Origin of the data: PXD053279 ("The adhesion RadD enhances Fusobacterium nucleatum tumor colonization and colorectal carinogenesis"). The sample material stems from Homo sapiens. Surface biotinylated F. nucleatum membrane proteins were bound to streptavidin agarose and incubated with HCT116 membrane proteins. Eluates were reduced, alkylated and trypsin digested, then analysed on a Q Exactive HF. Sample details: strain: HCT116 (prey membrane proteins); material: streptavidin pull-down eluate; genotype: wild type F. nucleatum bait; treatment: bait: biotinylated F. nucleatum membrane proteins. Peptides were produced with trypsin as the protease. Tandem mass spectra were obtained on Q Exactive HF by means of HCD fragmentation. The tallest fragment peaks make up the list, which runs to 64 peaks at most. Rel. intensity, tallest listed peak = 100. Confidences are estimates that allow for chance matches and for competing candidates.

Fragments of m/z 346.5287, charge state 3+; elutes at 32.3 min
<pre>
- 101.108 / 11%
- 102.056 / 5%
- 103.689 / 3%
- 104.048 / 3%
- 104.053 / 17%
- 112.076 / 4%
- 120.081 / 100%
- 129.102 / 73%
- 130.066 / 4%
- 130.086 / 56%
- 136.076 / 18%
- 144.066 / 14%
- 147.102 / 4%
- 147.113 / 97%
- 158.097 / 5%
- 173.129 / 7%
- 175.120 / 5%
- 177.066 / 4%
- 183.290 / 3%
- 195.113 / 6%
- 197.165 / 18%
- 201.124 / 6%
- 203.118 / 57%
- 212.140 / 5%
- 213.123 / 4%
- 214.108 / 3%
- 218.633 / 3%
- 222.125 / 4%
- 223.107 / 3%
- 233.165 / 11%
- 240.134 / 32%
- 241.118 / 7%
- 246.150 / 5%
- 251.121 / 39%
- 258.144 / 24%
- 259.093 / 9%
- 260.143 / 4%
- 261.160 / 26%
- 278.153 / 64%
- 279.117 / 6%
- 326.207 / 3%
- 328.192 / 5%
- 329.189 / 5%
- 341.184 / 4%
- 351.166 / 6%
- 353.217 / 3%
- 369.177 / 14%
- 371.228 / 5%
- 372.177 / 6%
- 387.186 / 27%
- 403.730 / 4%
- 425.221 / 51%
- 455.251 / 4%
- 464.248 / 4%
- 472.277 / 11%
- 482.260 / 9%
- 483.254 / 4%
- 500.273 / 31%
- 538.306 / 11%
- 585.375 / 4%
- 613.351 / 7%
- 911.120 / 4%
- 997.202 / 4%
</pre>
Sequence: KEELLFMK
Estimated confidence: 99%
PTMs: none
Calculated mass: 1036.5627 Da
Protein's organism: Homo sapiens
Measured neutral mass: 1036.564 Da
Specificity: one end was not made by the enzyme
Matched peaks:
101.11,a1
102.06,imm(E)
104.05,imm(M)
120.08,imm(F)
129.10,y1-H2O
130.09,y1-NH3
147.11,y1
233.17,int. LF-CO
240.13,b2-H2O
241.12,b2-NH3
251.12,int. FM-CO
258.14,b2
259.09,int. EE
260.14,y2-H2O
261.16,int. LF
278.15,y2
279.12,int. FM
369.18,b3-H2O
372.18,int. EEL
387.19,b3
425.22,y3
472.28,a4
482.26,b4-H2O
500.27,b4
538.31,y4
613.35,b5